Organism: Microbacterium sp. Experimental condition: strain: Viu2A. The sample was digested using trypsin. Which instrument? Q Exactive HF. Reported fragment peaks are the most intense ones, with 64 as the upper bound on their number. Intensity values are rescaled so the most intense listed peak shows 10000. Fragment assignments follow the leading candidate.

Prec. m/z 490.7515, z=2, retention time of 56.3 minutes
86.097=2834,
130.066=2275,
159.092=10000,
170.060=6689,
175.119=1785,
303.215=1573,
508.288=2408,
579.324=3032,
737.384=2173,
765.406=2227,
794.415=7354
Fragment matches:
imm W: 159.092
y8: 794.415
y5: 579.324
imm L/I: 86.097
y4: 508.288
y1: 175.119
First choice: WGSAAGYLR
Probability: 99%
Formula: C45H65N13O12; Calculated mass: 979.4876 Da; Matched intensity: 65%; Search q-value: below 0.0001; Stretches of unproven order: G2-A4, G6-L8